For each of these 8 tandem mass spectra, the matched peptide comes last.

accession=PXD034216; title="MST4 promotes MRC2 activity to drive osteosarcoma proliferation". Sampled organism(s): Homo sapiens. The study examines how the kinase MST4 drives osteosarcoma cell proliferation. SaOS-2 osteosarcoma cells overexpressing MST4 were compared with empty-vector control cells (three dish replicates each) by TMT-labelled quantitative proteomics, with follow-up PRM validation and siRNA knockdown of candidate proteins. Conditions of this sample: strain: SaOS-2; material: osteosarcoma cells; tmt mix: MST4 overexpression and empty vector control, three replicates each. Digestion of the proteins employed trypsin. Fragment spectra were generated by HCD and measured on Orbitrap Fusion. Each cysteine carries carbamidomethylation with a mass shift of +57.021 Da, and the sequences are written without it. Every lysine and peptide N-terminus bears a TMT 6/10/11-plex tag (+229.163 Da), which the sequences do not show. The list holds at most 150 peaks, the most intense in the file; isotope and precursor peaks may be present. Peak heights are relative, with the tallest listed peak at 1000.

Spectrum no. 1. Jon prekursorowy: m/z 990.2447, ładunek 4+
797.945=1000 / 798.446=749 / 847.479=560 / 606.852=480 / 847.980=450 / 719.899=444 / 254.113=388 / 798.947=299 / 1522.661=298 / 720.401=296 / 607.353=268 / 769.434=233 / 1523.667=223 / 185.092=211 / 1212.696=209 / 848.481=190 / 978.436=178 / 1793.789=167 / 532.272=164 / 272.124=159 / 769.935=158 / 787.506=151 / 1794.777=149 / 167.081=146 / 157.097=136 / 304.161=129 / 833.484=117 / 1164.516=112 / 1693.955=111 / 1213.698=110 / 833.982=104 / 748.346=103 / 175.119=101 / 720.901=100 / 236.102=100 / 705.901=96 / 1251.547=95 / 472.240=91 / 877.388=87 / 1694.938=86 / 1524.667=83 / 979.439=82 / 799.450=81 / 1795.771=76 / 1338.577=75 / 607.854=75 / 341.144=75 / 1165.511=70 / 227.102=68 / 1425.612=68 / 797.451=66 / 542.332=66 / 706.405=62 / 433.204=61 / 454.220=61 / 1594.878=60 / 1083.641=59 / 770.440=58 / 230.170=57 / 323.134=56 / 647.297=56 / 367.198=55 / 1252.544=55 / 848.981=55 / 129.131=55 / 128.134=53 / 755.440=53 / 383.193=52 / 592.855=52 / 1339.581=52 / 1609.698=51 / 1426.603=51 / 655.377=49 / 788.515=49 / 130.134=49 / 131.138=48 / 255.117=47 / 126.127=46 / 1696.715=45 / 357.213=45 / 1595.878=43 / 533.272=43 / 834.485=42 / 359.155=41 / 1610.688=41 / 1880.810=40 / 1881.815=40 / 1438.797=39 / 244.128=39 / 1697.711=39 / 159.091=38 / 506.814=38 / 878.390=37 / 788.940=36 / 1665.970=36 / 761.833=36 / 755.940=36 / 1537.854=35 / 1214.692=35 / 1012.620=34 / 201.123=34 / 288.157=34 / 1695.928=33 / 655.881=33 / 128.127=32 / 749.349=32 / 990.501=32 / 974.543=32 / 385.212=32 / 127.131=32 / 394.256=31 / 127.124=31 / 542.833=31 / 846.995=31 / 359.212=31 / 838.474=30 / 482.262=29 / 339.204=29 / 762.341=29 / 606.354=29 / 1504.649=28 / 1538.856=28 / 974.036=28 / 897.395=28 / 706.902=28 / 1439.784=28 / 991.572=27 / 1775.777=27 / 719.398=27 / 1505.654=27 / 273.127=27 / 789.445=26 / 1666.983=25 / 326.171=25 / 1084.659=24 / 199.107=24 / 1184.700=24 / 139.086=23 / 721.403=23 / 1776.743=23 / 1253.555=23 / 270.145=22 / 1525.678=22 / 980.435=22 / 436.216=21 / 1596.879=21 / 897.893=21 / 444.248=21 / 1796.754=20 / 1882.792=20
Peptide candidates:
1. EAKPGAAEPEVGVPSSLSPSSPSSSWTETDVEER (firm)
Fragment matches:
126.127,reporter ion
127.124,reporter ion
127.131,reporter ion
128.127,reporter ion
128.134,reporter ion
129.131,reporter ion
130.134,reporter ion
131.138,reporter ion
157.097,int(VG)
159.091,Imm-W
167.081,int(PS-H2O)
175.119,y1
185.092,int(PS)
199.107,int(EP-CO)
201.123,int(SL)
227.102,int(EP)
230.170,intact tag
254.113,int(AAE-H2O)
255.117,int(AAE-H2O)+i
270.145,int(SSL-H2O)
272.124,int(AAE)
273.127,int(AAE)+i
288.157,int(SSL)
304.161,y2
326.171,int(PEV)
359.155,int(SPSS)
359.212,b1
383.193,int(PEVG)
394.256,b3^2
433.204,y3
472.240,int(PSSLS)
482.262,int(PEVGV)
506.814,b6^2
532.272,y4
533.272,y4+i
542.332,b7^2
542.833,b7^2+i
606.852,b8^2
607.353,b8^2+i
607.854,b8^2+2i
647.297,y5
655.377,b9^2
655.881,b9^2+i
719.899,b10^2
720.401,b10^2+i
720.901,b10^2+2i
721.403,b10^2+3i
748.346,y6
749.349,y6+i
761.833,y13^2
762.341,y13^2+i
769.434,b11^2
769.935,b11^2+i
770.440,b11^2+2i
787.506,b3
788.515,b3+i
788.940,b12-H2O^2
789.445,b12-H2O^2+i
797.945,b12^2
798.446,b12^2+i
798.947,b12^2+2i
799.450,b12^2+3i
838.474,b13-H2O^2
847.479,b13^2
847.980,b13^2+i
848.481,b13^2+2i
848.981,b13^2+3i
877.388,y7
878.390,y7+i
897.395,y16^2
897.893,y16^2+i
974.036,b16-H2O^2
974.543,b16-H2O^2+i
978.436,y8
979.439,y8+i
980.435,y8+2i
1012.620,b6
1164.516,y9
1165.511,y9+i
1184.700,a8
1212.696,b8
1213.698,b8+i
1214.692,b8+2i
1251.547,y10
1252.544,y10+i
1253.555,y10+2i
1338.577,y11
1339.581,y11+i
1425.612,y12
1426.603,y12+i
1438.797,b10
1504.649,y13-H2O
1505.654,y13-H2O+i
1522.661,y13
1523.667,y13+i
1524.667,y13+2i
1525.678,y13+3i
1537.854,b11
1538.856,b11+i
1594.878,b12
1595.878,b12+i
1596.879,b12+2i
1609.698,y14
1610.688,y14+i
1693.955,b13
1696.715,y15
1697.711,y15+i
1775.777,y16-H2O
1776.743,y16-NH3
1793.789,y16
1794.777,y16+i
1795.771,y16+2i
1880.810,y17
1881.815,y17+i

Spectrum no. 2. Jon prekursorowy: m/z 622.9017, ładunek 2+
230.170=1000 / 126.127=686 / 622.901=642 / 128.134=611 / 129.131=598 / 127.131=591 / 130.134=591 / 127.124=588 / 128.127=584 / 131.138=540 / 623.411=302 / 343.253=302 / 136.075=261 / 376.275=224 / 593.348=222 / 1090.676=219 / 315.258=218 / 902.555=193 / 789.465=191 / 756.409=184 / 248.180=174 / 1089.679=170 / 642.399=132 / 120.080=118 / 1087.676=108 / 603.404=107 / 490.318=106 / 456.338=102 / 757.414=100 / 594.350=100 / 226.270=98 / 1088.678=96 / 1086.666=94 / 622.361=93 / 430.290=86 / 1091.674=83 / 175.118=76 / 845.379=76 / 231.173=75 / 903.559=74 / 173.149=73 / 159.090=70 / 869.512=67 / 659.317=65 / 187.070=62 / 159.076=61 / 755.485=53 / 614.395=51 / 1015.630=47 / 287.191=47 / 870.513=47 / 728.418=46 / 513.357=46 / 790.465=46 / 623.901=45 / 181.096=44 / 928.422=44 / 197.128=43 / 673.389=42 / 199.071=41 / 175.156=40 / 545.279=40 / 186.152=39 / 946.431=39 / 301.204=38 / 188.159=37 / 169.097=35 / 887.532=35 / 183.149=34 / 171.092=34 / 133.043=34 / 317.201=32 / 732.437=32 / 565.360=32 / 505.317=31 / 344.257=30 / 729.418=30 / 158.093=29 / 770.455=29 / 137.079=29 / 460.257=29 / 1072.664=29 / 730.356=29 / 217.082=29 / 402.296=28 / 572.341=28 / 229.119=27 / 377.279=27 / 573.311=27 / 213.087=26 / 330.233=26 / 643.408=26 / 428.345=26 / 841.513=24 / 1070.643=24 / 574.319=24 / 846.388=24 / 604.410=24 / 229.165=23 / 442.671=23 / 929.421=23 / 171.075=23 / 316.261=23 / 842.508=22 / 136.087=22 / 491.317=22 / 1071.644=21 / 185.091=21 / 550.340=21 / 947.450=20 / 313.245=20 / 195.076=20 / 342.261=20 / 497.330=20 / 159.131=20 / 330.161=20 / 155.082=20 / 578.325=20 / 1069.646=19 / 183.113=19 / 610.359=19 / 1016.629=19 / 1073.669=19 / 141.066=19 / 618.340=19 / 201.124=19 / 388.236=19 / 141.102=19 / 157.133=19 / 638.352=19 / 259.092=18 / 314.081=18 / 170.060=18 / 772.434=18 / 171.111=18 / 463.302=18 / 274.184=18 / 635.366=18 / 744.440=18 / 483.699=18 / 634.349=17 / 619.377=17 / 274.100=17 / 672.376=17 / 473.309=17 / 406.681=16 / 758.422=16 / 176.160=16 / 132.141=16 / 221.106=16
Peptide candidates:
1. IIGELNK (firm)
Fragment matches:
126.127,reporter ion
127.124,reporter ion
127.131,reporter ion
128.127,reporter ion
128.134,reporter ion
129.131,reporter ion
130.134,reporter ion
131.138,reporter ion
132.141,reporter ion+i
230.170,intact tag
231.173,intact tag+i
315.258,a1
316.261,a1+i
343.253,b1
344.257,b1+i
376.275,y1
377.279,y1+i
428.345,a2
456.338,b2
490.318,y2
491.317,y2+i
513.357,b3
603.404,y3
604.410,y3+i
614.395,prec-NH3^2
622.901,prec^2
642.399,b4
643.408,b4+i
732.437,y4
755.485,b5
772.434,y5-NH3
789.465,y5
790.465,y5+i
902.555,y6
903.559,y6+i

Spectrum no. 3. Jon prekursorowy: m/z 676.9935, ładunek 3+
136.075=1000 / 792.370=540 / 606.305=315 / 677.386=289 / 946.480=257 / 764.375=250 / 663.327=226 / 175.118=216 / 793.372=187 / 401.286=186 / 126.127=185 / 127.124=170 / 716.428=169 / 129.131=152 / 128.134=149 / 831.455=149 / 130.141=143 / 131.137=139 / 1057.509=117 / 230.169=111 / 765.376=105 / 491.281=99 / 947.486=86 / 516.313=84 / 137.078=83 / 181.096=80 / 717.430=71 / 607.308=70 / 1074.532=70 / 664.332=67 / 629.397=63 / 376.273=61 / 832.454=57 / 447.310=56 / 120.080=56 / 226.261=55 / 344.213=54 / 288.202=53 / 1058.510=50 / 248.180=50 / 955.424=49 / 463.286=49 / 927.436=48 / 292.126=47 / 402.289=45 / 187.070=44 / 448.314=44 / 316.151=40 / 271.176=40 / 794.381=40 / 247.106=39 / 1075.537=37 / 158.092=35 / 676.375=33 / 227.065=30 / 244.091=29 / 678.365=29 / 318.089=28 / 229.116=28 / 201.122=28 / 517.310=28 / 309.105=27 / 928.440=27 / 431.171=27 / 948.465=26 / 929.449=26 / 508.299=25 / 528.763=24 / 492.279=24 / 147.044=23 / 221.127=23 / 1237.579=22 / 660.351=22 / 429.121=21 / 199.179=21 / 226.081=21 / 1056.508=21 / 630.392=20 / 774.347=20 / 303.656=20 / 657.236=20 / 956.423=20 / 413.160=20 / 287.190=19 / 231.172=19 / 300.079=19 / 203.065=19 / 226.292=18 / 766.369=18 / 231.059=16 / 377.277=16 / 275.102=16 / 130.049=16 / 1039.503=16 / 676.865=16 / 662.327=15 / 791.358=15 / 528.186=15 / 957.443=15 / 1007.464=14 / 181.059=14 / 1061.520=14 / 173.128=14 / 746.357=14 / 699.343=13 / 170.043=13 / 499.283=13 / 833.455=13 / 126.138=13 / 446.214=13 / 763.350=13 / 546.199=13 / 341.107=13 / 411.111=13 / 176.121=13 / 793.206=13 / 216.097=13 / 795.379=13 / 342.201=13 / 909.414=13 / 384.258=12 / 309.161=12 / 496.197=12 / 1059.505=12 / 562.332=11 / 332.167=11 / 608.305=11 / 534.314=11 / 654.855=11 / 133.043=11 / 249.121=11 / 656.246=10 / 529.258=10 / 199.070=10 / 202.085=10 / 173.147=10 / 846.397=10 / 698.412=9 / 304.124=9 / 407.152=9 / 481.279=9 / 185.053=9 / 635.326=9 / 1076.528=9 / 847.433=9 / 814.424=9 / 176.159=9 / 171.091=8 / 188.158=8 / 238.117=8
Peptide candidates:
1. GGFDGEYQDDSLDLLR (firm)
Fragment matches:
120.080,Imm-F
126.127,reporter ion
127.124,reporter ion
128.134,reporter ion
129.131,reporter ion
130.141,reporter ion
131.137,reporter ion
136.075,Imm-Y
137.078,Imm-Y+i
158.092,y1-NH3
173.128,int(SL-CO)
175.118,y1
176.121,y1+i
185.053,int(DS-H2O)
187.070,int(GE)
201.122,int(SL)
203.065,int(DS)
216.097,int(QD-CO)
229.116,int(LD)
230.169,intact tag
231.059,int(DD)
231.172,intact tag+i
244.091,int(QD)
271.176,y2-NH3
287.190,b1
288.202,y2
292.126,int(YQ)
300.079,int(DDS-H2O)
316.151,int(DSL)
318.089,int(DDS)
342.201,int(LDL)
344.213,b2
384.258,y3-NH3
401.286,y3
402.289,y3+i
407.152,int(YQD)
463.286,a3
491.281,b3
499.283,y4-NH3
516.313,y4
528.763,y9-H2O^2
606.305,b4
607.308,b4+i
629.397,y5
663.327,b5
664.332,b5+i
698.412,y6-H2O
716.428,y6
717.430,y6+i
764.375,a6
765.376,a6+i
792.370,b6
793.372,b6+i
794.381,b6+2i
795.379,b6+3i
814.424,y7-NH3
831.455,y7
832.454,y7+i
833.455,y7+2i
927.436,a7
928.440,a7+i
929.449,a7+2i
946.480,y8
947.486,y8+i
955.424,b7
956.423,b7+i
1057.509,y9-NH3
1058.510,y9-NH3+i
1059.505,y9-NH3+2i
1074.532,y9
1075.537,y9+i

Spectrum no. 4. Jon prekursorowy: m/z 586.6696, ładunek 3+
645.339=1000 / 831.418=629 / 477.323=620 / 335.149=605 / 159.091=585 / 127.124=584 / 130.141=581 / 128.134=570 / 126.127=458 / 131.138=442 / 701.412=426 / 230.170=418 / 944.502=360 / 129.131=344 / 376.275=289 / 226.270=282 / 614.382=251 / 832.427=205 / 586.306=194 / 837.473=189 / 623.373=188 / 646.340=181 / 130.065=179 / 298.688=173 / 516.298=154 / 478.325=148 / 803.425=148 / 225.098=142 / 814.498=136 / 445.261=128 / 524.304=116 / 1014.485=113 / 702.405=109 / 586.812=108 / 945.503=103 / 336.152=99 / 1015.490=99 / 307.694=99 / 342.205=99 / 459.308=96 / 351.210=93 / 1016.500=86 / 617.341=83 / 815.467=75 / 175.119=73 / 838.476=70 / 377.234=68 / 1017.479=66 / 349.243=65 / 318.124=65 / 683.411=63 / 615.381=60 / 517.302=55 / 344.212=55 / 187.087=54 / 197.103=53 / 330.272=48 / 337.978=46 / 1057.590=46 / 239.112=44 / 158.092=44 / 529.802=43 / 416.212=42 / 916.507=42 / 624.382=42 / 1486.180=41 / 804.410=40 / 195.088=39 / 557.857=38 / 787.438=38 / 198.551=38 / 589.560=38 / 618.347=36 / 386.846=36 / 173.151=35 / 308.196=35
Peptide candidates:
1. NTAEWLLSHTK (firm)
Fragment matches:
126.127,reporter ion
127.124,reporter ion
128.134,reporter ion
129.131,reporter ion
130.141,reporter ion
131.138,reporter ion
159.091,Imm-W
197.103,int(SH-CO)
225.098,int(SH)
230.170,intact tag
239.112,int(HT)
298.688,y3-H2O^2
307.694,y3^2
308.196,y3^2+i
342.205,y4-H2O^2
344.212,b1
351.210,y4^2
376.275,y1
445.261,b2
459.308,y2-H2O
477.323,y2
478.325,y2+i
516.298,b3
517.302,b3+i
614.382,y3
615.381,y3+i
617.341,a4
618.347,a4+i
645.339,b4
646.340,b4+i
701.412,y4
803.425,a5
814.498,y5
831.418,b5
832.427,b5+i
916.507,a6
944.502,b6
945.503,b6+i
1057.590,b7

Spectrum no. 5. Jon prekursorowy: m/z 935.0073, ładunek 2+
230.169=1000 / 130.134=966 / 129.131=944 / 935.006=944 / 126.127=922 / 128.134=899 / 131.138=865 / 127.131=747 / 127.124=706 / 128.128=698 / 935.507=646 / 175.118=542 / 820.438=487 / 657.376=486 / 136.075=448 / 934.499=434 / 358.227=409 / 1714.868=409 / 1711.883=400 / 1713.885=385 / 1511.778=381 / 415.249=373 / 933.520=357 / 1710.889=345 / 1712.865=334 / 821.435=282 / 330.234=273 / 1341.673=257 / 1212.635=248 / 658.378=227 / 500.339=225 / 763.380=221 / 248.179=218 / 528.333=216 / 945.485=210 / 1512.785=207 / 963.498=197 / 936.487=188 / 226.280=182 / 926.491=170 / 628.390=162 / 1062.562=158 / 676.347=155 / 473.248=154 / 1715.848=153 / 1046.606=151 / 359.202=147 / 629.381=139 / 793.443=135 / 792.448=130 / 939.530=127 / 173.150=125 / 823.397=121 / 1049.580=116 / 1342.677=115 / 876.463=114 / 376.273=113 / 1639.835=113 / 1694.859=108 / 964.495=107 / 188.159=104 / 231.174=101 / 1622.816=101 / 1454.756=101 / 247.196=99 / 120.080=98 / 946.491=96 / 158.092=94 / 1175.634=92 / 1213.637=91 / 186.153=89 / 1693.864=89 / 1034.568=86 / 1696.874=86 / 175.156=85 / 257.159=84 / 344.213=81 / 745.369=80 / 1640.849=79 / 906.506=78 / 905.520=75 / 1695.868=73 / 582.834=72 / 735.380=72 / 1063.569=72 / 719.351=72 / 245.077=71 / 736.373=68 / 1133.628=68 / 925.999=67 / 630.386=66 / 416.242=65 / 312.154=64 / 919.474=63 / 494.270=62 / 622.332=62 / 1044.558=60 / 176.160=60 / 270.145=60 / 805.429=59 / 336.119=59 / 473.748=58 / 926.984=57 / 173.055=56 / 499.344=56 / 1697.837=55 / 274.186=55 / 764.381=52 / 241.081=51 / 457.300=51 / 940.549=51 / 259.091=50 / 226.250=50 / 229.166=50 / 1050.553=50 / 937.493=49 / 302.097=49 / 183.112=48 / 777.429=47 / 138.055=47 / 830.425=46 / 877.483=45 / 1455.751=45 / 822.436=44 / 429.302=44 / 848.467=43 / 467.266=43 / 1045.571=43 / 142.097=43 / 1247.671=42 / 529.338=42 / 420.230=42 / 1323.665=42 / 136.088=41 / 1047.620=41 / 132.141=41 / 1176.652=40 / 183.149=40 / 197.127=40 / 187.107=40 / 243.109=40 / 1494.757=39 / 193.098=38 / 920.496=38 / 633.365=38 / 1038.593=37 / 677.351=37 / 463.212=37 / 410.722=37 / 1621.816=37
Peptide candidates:
1. QGIEYILSNQGYVR (firm)
Fragment matches:
126.127,reporter ion
127.124,reporter ion
127.131,reporter ion
128.128,reporter ion
128.134,reporter ion
129.131,reporter ion
130.134,reporter ion
131.138,reporter ion
132.141,reporter ion+i
136.075,Imm-Y
158.092,y1-NH3
175.118,y1
230.169,intact tag
231.174,intact tag+i
243.109,int(NQ)
257.159,y2-NH3
274.186,y2
330.234,a1
358.227,b1
415.249,b2
494.270,y4
500.339,a3
528.333,b3
529.338,b3+i
622.332,y5
629.381,a4
630.386,a4+i
657.376,b4
658.378,b4+i
719.351,y6-NH3
736.373,y6
792.448,a5
820.438,b5
821.435,b5+i
822.436,b5+2i
823.397,y7
925.999,prec-H2O^2
926.491,prec-NH3^2
935.006,prec^2
935.507,prec^2+i
1046.606,b7
1049.580,y9
1133.628,b8
1212.635,y10
1213.637,y10+i
1247.671,b9
1323.665,y11-H2O
1341.673,y11
1342.677,y11+i
1454.756,y12
1455.751,y12+i
1494.757,y13-NH3
1511.778,y13
1512.785,y13+i

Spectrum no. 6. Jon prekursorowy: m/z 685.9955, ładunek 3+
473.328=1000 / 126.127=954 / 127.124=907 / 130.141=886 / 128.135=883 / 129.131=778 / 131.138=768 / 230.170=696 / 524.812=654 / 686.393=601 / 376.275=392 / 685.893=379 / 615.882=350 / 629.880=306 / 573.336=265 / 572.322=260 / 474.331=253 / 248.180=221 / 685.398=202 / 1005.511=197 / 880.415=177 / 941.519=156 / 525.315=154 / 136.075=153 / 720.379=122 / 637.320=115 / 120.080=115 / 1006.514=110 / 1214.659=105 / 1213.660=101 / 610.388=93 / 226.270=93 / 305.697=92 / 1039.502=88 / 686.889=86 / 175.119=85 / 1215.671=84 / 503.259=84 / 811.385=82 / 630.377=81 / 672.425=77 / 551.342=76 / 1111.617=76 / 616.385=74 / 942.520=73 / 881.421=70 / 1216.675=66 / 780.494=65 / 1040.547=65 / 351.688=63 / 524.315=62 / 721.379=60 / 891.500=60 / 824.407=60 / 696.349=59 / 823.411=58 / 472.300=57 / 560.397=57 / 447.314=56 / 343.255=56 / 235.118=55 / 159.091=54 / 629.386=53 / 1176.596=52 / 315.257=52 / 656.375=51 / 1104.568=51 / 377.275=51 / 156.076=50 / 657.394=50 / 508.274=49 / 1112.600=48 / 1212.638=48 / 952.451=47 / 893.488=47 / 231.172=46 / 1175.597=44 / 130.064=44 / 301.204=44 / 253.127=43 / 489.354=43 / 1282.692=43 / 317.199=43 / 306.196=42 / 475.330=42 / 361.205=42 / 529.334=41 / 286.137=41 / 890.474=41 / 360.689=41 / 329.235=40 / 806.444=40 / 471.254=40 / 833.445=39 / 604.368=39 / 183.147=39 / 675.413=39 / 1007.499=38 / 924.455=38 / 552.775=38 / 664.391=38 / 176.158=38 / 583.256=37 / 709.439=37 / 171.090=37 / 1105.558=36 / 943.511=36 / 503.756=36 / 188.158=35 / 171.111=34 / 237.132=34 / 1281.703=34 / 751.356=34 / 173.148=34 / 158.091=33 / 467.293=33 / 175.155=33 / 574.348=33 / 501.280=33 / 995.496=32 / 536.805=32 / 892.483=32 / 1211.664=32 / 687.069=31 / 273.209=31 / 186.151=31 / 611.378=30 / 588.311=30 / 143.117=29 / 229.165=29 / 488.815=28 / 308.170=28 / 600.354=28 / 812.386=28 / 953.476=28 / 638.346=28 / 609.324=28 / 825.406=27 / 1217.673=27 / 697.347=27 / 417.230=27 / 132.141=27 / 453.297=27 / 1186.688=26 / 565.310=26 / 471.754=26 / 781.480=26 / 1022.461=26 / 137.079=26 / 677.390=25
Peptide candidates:
1. MFEWGHSQQITCFR (good)
Fragment matches:
120.080,Imm-F
126.127,reporter ion
127.124,reporter ion
128.135,reporter ion
129.131,reporter ion
130.141,reporter ion
131.138,reporter ion
132.141,reporter ion+i
158.091,y1-NH3
159.091,Imm-W
175.119,y1
230.170,intact tag
231.172,intact tag+i
361.205,b1
508.274,b2
583.256,y4
609.324,a3
637.320,b3
696.349,y5
697.347,y5+i
823.411,b4
824.407,y6
825.406,y6+i
880.415,b5
881.421,b5+i
952.451,y7
1022.461,y8-NH3
1039.502,y8

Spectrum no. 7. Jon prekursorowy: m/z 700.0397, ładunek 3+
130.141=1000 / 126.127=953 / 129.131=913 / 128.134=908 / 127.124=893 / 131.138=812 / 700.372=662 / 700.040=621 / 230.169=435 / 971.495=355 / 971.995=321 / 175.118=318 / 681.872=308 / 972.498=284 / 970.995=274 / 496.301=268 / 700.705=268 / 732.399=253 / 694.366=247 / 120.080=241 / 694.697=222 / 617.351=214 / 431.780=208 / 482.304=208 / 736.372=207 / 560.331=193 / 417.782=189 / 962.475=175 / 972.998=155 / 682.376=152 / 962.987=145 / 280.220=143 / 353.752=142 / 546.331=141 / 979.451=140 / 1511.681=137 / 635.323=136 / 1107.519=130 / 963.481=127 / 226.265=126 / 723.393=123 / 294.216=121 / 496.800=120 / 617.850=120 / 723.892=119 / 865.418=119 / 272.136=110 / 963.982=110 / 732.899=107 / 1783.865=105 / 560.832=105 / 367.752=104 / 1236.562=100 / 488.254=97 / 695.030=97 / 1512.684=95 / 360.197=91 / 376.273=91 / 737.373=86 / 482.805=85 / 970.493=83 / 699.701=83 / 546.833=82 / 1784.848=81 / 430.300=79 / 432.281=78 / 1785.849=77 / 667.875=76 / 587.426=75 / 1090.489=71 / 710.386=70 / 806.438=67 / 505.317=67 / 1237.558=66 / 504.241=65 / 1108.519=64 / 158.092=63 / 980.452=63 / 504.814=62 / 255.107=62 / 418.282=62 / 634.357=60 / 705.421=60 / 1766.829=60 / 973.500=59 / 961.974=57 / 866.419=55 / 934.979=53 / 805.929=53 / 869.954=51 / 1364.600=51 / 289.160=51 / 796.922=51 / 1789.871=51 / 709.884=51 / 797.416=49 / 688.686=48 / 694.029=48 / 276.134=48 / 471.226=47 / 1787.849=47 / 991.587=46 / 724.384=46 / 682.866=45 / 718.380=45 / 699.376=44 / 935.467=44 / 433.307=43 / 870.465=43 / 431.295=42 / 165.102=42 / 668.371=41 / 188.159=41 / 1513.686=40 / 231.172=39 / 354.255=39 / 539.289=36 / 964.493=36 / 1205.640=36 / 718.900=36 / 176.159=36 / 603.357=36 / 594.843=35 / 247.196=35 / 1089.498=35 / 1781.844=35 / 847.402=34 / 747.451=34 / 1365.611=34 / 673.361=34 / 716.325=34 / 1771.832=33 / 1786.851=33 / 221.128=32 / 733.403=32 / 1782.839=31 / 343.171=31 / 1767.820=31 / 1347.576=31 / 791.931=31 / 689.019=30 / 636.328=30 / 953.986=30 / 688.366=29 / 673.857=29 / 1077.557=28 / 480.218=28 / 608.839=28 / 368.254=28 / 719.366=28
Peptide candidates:
1. KFQEQNETFQANR (firm)
Fragment matches:
120.080,Imm-F
126.127,reporter ion
127.124,reporter ion
128.134,reporter ion
129.131,reporter ion
130.141,reporter ion
131.138,reporter ion
158.092,y1-NH3
175.118,y1
230.169,intact tag
231.172,intact tag+i
272.136,y2-NH3
276.134,int(FQ)
289.160,y2
294.216,b1^2
343.171,y3-NH3
360.197,y3
367.752,b2^2
368.254,b2^2+i
431.780,b3^2
432.281,b3^2+i
471.226,y4-NH3
488.254,y4
496.301,b4^2
496.800,b4^2+i
560.331,b5^2
560.832,b5^2+i
587.426,b1
608.839,b6-NH3^2
617.351,b6^2
617.850,b6^2+i
635.323,y5
636.328,y5+i
673.361,b7-NH3^2
673.857,b7-NH3^2+i
681.872,b7^2
682.376,b7^2+i
694.029,prec-H2O^3
694.366,prec-NH3^3
694.697,prec-NH3^3+i
695.030,prec-NH3^3+2i
700.040,prec^3
700.372,prec^3+i
700.705,prec^3+2i
723.393,b8-H2O^2
723.892,b8-H2O^2+i
732.399,b8^2
732.899,b8^2+i
733.403,b8^2+2i
736.372,y6
737.373,y6+i
796.922,b9-H2O^2
805.929,b9^2
847.402,y7-H2O
865.418,y7
866.419,y7+i
869.954,b10^2
953.986,b12-NH3^2
979.451,y8
980.452,y8+i
991.587,b4
1089.498,y9-H2O
1090.489,y9-NH3
1107.519,y9
1108.519,y9+i
1236.562,y10
1237.558,y10+i
1347.576,y11-NH3
1364.600,y11
1365.611,y11+i
1511.681,y12
1512.684,y12+i
1513.686,y12+2i

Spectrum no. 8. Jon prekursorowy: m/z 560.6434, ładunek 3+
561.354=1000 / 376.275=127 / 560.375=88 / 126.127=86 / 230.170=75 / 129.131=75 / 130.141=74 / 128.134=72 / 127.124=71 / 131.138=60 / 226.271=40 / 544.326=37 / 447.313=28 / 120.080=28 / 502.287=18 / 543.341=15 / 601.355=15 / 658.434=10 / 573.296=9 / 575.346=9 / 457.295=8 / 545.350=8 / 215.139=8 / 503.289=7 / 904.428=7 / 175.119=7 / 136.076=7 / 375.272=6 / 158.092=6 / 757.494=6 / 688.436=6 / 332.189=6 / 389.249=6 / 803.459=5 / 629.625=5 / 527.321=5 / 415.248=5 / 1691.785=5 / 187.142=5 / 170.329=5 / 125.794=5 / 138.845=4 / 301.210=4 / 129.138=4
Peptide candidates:
1. ANSVFEDLSVTLR (firm)
Fragment matches:
120.080,Imm-F
126.127,reporter ion
127.124,reporter ion
128.134,reporter ion
129.131,reporter ion
129.138,reporter ion
130.141,reporter ion
131.138,reporter ion
158.092,y1-NH3
175.119,y1
230.170,intact tag
301.210,b1
389.249,y3
415.248,b2
502.287,b3
503.289,b3+i
575.346,y5
601.355,b4
688.436,y6
803.459,y7